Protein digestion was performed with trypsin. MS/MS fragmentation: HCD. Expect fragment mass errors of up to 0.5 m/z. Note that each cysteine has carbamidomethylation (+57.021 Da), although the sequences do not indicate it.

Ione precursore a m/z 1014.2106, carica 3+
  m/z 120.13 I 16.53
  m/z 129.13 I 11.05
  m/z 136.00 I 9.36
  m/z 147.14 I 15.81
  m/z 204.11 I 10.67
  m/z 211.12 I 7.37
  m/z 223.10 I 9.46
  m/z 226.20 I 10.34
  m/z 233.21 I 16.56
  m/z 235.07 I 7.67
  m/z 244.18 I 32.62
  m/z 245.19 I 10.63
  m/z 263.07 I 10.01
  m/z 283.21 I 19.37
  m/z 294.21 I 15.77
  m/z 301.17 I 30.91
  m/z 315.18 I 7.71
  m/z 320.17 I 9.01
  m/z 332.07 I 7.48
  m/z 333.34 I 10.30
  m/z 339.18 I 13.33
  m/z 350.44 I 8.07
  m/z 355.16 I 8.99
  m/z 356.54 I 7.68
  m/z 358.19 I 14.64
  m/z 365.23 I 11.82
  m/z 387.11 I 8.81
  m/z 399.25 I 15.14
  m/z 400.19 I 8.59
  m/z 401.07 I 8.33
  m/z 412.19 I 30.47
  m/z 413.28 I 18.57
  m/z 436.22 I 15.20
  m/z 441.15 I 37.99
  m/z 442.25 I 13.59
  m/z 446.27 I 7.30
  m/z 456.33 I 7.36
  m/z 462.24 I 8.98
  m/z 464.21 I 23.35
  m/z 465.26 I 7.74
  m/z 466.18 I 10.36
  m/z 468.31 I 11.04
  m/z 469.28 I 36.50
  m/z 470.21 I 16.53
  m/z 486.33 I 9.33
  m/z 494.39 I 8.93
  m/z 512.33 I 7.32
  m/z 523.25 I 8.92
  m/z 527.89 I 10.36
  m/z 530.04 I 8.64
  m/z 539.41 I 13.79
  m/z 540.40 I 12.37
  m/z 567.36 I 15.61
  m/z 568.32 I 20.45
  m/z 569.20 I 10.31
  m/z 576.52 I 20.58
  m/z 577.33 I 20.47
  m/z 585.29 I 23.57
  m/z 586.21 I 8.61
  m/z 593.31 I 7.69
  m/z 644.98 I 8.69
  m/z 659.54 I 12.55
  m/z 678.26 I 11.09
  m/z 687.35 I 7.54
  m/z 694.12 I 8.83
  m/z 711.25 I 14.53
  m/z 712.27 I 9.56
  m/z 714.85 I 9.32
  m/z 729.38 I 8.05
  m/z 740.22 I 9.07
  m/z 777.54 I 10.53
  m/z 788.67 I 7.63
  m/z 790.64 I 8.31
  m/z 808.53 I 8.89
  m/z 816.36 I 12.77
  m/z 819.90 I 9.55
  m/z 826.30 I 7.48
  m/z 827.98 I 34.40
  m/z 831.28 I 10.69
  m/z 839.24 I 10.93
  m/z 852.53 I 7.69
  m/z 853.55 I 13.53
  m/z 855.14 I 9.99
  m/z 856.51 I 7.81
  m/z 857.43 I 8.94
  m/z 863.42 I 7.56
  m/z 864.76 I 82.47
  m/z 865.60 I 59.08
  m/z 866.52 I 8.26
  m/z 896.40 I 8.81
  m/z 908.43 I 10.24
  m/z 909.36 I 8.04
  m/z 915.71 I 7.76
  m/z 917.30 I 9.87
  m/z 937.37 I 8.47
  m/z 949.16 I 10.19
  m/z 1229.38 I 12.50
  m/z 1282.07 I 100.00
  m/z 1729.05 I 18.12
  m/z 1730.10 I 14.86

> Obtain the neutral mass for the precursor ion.
The neutral mass is 3039.610 Da, from (m/z − 1.00728) × 3.

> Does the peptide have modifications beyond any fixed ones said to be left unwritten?
None.

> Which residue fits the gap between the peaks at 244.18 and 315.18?
They sit 71.00 apart, and that matches alanine (A) (residue mass 71.04).

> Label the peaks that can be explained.
120.13  F immonium
129.13  y1-H2O+
147.14  y1+
226.20  b2+
244.18  y2+
315.18  y3+
339.18  b3+
412.19  y4+
468.31  b4-H2O+
469.28  b4-NH3+
486.33  b4+
512.33  y14+++
523.25  y5-NH3+
527.89  y9++
567.36  b5-H2O+
568.32  b5-NH3+
569.20  b5-NH3+ isotope
576.52  y10++
585.29  b5+
586.21  b5+ isotope
687.35  y6+
816.36  y7+
852.53  y25+++
856.51  a8+
864.76  y16++
917.30  y8+

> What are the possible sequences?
{"QPLFVPTTSGPSTPPGLVLPHTEFQPAPK": "99%"}

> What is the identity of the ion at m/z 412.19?
Peak at m/z 412.19, assigned y4+: the last 4 residues (PAPK), charge 1+.

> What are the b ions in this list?
b2, b3, b4 and b5.

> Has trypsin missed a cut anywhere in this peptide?
Count: 0.